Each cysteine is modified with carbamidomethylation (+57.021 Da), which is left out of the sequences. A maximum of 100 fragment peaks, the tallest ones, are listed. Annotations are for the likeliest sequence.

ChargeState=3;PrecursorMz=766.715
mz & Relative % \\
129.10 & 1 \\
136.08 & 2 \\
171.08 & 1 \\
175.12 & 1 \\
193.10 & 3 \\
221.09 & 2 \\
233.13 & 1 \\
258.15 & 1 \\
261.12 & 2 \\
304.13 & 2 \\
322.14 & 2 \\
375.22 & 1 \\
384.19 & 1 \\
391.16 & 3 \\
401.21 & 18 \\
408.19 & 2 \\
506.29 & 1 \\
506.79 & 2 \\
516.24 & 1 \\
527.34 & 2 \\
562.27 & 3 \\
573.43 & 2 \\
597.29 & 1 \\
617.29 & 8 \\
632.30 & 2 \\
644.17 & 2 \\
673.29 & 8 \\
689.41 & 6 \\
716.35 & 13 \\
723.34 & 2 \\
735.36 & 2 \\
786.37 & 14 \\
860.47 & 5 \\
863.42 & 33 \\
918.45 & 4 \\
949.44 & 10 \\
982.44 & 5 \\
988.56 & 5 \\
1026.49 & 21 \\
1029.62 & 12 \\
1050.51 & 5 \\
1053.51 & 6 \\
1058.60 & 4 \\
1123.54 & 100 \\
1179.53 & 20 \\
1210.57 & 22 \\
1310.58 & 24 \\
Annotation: 375.22 [y3] | 860.47 [y8] | 988.56 [y9] | 673.29 [b6] | 786.37 [b7] | 949.44 [b8] | 1179.53 [b10] | 1310.58 [b11] | 129.10 [y1-H2O] | 258.15 [y2-H2O] | 136.08 [Imm-Y]
Proposed sequence: TREGNDLYTEMKESGVIVEK
P(correct): 90%
Mods: none
Molecular formula: C97H160N26O36S
Theoretical neutral mass: 2297.1209 Da
Cleavages seen: 7 of 19
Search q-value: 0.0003

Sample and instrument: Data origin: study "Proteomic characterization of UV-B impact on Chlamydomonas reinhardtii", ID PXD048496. The sample originates from Chlamydomonas reinhardtii. Sample conditions: material: cells, membrane-enriched pellet; treatment: control (UV-B blocked); time: 16 h; medium: High Salt Medium. enzyme=trypsin. Recorded on Q Exactive HF.